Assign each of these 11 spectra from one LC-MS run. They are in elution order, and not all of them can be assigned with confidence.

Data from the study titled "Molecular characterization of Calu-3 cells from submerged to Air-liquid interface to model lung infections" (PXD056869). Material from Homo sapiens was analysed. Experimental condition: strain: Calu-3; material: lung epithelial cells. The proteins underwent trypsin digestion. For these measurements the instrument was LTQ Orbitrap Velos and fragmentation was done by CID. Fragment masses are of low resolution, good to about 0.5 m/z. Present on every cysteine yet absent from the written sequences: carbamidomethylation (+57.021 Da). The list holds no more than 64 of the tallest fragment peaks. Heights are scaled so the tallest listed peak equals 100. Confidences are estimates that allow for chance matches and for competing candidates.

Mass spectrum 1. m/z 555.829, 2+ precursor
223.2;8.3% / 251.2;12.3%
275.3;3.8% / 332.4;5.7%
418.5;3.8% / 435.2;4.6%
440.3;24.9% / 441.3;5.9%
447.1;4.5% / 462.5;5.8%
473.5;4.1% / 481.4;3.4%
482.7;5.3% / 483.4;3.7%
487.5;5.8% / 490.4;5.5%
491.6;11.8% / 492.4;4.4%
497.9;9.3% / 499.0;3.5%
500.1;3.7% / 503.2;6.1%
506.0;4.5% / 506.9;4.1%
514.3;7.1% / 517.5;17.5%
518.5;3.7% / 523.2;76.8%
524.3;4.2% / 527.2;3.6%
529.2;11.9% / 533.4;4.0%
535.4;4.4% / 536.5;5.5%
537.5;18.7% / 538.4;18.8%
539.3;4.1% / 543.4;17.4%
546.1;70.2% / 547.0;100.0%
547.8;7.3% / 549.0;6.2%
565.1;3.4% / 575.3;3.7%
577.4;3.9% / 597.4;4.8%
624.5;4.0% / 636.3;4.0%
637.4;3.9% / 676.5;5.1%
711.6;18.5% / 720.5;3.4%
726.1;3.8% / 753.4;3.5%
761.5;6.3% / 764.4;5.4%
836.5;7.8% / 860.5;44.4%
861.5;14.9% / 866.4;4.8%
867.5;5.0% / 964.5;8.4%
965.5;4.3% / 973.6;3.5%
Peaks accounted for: 547.0 (precursor-H2O 2+), 860.5 (y7), 861.5 (y7 M+1), 251.2 (b2), 964.5 (b8), 223.2 (a2), 836.5 (b7), 761.5 (y6), 676.5 (b6), 965.5 (b8 M+1), 577.4 (b5), 275.3 (y2), 973.6 (y8)
Peptide matches:
1. HIVQVVCKK - very high
Backbone bonds with an ion: 7 of 8; Organism: Homo sapiens; Residues whose order the peaks leave open: Q4-V5

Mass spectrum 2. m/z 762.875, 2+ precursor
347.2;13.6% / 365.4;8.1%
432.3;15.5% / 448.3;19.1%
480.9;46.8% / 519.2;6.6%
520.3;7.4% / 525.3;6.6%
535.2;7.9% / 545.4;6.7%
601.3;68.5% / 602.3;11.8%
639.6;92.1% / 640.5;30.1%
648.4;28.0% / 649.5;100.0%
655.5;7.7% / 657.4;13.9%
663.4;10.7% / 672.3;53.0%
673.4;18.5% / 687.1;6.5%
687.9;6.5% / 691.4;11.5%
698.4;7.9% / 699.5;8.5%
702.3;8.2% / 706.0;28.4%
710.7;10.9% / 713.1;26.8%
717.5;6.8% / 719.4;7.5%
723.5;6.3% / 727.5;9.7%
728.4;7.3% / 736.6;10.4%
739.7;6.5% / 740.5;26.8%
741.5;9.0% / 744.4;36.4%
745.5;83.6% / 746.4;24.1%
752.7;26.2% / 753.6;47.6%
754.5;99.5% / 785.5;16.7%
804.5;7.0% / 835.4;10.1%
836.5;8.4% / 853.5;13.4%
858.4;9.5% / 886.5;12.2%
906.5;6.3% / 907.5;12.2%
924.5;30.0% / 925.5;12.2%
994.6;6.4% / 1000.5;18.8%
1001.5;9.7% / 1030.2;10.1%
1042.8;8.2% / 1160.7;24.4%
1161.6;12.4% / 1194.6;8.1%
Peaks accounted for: 649.5 (y12 2+), 601.3 (y6), 672.3 (y7), 753.6 (precursor-H2O 2+), 924.5 (b8), 706.0 (y13 2+), 740.5 (b6), 1160.7 (y11), 1000.5 (y10), 673.4 (y7 M+1), 785.5 (y8), 347.2 (b3-H2O), 853.5 (b7), 1161.6 (y11 M+1), 925.5 (b8 M+1), 907.5 (b8-NH3), 886.5 (y9), 602.3 (y6 M+1), 835.4 (b7-H2O), 1001.5 (y10 M+1), 741.5 (b6 M+1), 365.4 (b3), 655.5 (y7-NH3), 525.3 (b4), 723.5 (b6-NH3), 906.5 (b8-H2O)
Peptide matches:
1. NIHCNTIAPNAGSR - very high
Backbone bonds with an ion: 8 of 13; Organism: Homo sapiens; Residues whose order the peaks leave open: P9-R14

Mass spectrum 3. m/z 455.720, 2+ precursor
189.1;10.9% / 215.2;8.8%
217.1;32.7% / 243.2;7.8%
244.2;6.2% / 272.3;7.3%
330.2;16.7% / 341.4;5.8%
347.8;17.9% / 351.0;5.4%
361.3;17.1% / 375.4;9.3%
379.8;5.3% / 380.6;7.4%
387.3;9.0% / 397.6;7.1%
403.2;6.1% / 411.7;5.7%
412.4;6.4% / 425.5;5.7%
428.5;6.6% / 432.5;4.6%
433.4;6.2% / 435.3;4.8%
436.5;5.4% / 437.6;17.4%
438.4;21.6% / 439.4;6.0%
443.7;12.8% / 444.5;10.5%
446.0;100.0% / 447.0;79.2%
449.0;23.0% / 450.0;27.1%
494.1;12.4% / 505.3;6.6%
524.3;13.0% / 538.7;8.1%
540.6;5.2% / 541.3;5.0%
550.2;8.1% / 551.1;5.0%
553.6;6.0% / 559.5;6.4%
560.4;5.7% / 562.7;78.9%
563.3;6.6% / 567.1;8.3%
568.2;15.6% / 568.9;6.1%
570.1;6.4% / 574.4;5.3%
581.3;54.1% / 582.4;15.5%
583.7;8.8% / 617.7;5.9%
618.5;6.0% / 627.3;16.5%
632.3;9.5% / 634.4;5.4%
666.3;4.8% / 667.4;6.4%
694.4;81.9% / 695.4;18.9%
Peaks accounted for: -
Peptide matches: unknown

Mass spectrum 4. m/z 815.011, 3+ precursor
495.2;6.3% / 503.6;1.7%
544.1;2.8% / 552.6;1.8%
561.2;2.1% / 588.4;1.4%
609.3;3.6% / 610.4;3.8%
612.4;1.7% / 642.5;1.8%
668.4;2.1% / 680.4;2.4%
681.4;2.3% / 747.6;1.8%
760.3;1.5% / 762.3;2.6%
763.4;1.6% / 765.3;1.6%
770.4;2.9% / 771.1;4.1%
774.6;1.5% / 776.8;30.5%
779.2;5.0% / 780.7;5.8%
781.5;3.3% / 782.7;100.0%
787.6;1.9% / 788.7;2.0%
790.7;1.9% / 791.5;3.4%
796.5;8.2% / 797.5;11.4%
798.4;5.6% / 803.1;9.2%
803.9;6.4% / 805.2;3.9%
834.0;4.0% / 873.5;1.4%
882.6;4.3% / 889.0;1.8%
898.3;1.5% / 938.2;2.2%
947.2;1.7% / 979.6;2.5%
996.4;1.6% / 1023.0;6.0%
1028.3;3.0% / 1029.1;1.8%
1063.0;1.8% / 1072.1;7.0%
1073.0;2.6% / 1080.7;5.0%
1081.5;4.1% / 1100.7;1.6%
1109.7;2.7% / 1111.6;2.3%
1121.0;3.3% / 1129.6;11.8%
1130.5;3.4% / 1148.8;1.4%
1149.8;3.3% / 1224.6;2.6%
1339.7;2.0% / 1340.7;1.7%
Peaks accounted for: 782.7 (precursor-H3PO4 3+), 1129.6 (y19 2+), 796.5 (y20 3+), 1023.0 (y18-H3PO4 2+), 882.6 (y15 2+), 610.4 (y10 2+), 609.3 (y5), 1109.7 (b10), 1224.6 (b11), 680.4 (b6), 561.2 (y10-H3PO4 2+), 1339.7 (b12), 1340.7 (b12 M+1)
Peptide matches:
1. GKDSYETSQLDDQS(+79.97)AETHSHK - low
2. GKDSYETSQLDDQSAETHS(+79.97)HK - low
The peaks do not settle the modification site.
Organism: Homo sapiens

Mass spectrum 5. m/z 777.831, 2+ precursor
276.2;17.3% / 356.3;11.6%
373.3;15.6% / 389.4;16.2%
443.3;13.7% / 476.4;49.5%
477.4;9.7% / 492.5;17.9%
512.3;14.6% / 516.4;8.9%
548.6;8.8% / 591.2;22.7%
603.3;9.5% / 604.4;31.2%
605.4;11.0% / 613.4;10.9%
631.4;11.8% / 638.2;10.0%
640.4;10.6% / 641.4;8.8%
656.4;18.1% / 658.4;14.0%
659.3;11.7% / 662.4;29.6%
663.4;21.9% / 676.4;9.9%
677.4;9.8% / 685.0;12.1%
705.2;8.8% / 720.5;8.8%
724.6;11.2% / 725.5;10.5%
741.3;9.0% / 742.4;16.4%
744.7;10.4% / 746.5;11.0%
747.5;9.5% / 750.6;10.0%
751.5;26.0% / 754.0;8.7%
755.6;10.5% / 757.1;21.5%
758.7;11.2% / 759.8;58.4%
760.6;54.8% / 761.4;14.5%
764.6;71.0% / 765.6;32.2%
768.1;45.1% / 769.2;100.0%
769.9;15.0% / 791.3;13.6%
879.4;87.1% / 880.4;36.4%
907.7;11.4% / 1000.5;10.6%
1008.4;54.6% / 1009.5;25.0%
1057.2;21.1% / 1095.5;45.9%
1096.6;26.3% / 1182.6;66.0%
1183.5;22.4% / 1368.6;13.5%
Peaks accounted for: 769.2 (precursor-H2O 2+), 879.4 (y7), 764.6 (y6), 1182.6 (y10), 1008.4 (y8), 476.4 (y4), 1095.5 (y9), 880.4 (y7 M+1), 765.6 (y6 M+1), 604.4 (y5), 1096.6 (y9 M+1), 1009.5 (y8 M+1), 1183.5 (y10 M+1), 656.4 (y11 2+), 276.2 (y2), 389.4 (y3), 373.3 (b3), 658.4 (b6-H2O), 791.3 (b7), 1368.6 (y12), 685.0 (y12 2+), 605.4 (y5 M+1), 676.4 (b6), 477.4 (y4 M+1), 548.6 (y9 2+)
Peptide matches:
1. WGESSEDCQSLTR - very high
Backbone bonds with an ion: 11 of 12; Organism: Homo sapiens; Residues whose order the peaks leave open: T12-R13

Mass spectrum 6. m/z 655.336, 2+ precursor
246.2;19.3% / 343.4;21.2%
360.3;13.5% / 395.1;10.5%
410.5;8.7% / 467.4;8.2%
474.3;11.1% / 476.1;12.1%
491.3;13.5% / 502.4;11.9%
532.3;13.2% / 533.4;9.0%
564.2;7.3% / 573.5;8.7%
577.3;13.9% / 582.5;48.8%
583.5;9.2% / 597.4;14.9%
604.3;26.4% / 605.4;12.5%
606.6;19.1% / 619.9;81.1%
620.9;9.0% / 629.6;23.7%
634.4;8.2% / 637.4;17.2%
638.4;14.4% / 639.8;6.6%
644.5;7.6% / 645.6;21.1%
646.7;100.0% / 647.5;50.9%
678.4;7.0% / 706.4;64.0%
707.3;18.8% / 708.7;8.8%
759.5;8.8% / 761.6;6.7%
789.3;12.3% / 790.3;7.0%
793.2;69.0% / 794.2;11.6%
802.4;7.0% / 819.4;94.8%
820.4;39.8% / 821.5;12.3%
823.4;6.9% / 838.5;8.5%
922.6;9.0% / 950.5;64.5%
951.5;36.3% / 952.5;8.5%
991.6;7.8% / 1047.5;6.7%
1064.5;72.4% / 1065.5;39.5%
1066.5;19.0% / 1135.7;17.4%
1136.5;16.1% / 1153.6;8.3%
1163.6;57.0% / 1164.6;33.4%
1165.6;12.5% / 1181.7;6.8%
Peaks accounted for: 646.7 (precursor-H2O 2+), 819.4 (b6), 1064.5 (b8), 950.5 (b7), 706.4 (b5), 1163.6 (b9), 582.5 (b9 2+), 820.4 (b6 M+1), 1065.5 (b8 M+1), 951.5 (b7 M+1), 1164.6 (b9 M+1), 604.3 (y5), 246.2 (y2), 707.3 (b5 M+1), 577.3 (b4), 360.3 (y3), 491.3 (y4), 605.4 (y5 M+1), 474.3 (y4-NH3), 1153.6 (y9), 678.4 (a5), 802.4 (b6-NH3), 1047.5 (b8-NH3)
Peptide matches:
1. REYQELMNVK - very high
Backbone bonds with an ion: 7 of 9; Organism: Homo sapiens; Residues whose order the peaks leave open: E2-Q4

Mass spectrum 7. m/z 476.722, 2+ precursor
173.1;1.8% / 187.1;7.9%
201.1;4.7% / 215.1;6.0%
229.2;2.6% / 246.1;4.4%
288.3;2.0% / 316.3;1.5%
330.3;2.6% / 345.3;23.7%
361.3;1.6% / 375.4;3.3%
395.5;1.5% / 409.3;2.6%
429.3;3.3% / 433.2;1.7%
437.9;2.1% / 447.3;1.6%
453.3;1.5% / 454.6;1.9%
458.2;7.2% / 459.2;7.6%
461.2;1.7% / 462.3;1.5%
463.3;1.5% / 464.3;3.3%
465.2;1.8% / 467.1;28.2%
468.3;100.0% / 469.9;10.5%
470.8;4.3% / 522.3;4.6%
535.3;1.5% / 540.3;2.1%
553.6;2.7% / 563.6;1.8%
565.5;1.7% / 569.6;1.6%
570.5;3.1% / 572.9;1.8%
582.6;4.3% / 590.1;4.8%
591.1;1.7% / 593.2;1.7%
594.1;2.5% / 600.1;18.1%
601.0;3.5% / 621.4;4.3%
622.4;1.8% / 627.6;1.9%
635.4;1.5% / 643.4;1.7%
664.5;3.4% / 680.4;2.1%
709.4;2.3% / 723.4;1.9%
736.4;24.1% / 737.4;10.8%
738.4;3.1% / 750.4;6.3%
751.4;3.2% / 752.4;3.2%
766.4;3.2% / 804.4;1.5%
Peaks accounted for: 766.4 (y6), 709.4 (y5)
Peptide matches:
1. WGDFHYK - moderate

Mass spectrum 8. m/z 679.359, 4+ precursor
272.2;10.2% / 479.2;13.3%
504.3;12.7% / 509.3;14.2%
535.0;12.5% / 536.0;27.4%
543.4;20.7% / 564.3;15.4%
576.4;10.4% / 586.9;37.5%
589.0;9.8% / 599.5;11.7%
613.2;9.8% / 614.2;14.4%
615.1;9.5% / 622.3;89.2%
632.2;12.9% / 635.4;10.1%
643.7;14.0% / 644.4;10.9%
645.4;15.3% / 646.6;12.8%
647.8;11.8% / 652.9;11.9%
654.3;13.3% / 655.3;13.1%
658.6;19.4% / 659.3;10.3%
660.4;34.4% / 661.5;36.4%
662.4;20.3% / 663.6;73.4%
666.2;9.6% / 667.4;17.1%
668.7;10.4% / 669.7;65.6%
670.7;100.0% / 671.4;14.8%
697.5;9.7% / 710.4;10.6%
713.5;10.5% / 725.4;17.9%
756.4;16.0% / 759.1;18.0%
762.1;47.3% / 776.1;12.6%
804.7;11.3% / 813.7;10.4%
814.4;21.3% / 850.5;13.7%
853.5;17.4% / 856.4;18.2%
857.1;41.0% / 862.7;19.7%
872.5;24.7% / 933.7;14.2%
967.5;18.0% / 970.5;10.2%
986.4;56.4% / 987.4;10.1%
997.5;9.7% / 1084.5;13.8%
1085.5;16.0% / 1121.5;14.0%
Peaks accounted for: -
Peptide matches: unidentified

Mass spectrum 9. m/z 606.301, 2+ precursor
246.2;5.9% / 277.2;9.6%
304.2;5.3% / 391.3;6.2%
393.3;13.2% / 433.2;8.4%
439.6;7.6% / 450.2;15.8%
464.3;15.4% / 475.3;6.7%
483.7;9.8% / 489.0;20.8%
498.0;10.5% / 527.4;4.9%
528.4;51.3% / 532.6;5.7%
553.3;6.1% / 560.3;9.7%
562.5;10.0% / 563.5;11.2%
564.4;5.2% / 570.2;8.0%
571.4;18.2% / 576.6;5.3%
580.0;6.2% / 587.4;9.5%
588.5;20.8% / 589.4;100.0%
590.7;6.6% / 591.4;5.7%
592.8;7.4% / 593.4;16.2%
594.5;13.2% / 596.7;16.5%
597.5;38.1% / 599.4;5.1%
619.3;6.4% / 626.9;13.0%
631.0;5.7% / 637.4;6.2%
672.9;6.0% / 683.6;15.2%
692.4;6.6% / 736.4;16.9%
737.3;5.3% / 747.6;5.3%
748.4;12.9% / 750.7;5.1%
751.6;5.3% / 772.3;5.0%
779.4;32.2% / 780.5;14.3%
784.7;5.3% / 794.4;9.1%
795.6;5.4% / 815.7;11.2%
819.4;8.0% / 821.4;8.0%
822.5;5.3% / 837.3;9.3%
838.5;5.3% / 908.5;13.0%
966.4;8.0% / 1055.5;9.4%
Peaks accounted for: 528.4 (y8 2+), 597.5 (precursor-H2O 2+), 779.4 (y6), 593.4 (y5), 464.3 (y4), 780.5 (y6 M+1), 393.3 (y3), 908.5 (y7), 748.4 (b6), 1055.5 (y8), 433.2 (b4), 966.4 (b8), 819.4 (b7), 619.3 (b5), 246.2 (y2), 591.4 (a5), 304.2 (b3)
Peptide matches:
1. GVFEWEAFAR - very high
Backbone bonds with an ion: 7 of 9; Organism: Homo sapiens; Residues whose order the peaks leave open: G1-V2, A9-R10

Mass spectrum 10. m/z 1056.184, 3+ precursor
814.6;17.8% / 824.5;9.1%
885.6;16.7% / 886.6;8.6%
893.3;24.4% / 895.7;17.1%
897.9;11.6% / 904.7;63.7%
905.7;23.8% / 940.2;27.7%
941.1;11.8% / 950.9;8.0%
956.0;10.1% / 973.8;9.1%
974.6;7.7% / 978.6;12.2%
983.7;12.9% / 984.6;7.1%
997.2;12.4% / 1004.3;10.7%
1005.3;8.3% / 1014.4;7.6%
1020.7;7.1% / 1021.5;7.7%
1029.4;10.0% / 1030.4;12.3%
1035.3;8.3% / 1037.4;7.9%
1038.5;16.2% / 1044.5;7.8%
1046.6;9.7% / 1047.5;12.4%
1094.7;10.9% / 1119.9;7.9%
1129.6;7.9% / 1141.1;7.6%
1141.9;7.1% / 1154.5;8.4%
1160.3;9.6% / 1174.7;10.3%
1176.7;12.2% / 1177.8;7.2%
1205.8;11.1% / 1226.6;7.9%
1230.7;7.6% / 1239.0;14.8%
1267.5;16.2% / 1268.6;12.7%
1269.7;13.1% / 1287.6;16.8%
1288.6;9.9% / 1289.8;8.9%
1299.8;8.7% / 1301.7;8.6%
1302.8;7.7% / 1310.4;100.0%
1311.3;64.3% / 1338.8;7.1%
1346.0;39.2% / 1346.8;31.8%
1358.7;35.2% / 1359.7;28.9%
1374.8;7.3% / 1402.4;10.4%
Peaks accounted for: 904.7 (y15 2+), 1358.7 (b13), 1359.7 (b13 M+1), 1287.6 (b12), 885.6 (b16 2+), 1267.5 (y11), 1268.6 (y11 M+1), 1047.5 (y9 or a10), 1030.4 (y9-NH3), 978.6 (b18 2+), 1094.7 (y19 2+), 1174.7 (b11), 1029.4 (y9-H2O), 1288.6 (b12 M+1)
Peptide matches:
1. ELDALGHELPVLAPQWEGYDELQTDGNR via the M+1 peak - high
Backbone bonds with an ion: 7 of 27; Organism: Homo sapiens; Residues whose order the peaks leave open: E1-L9, P10-V11, P14-W16, Y19-R28

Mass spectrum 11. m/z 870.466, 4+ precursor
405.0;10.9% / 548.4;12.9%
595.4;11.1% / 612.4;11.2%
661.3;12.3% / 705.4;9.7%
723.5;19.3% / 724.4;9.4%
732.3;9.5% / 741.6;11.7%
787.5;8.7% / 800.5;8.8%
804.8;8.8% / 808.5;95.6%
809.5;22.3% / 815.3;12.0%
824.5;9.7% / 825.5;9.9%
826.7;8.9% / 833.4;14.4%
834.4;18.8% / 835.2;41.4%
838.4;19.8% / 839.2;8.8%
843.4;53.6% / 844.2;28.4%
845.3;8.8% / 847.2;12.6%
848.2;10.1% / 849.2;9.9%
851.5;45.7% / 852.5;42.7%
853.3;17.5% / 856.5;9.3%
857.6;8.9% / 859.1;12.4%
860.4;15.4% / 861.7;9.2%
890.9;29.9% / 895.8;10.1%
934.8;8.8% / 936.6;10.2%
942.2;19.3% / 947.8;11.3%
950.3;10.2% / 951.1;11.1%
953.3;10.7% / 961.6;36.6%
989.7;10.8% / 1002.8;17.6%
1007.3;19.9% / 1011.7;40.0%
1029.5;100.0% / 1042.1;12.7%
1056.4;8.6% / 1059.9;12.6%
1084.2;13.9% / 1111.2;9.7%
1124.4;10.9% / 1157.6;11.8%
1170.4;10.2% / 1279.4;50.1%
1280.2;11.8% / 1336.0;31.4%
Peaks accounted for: 808.5 (y8), 1279.4 (b23 2+), 1011.7 (y28 3+), 1336.0 (b24 2+), 809.5 (y8 M+1), 1084.2 (b20 2+), 1157.6 (b21 2+), 612.4 (y6)
Peptide matches:
1. SMDIVLTVTMVHGKEEGLILFDQIPVSSGFSK via the M+1 peak - low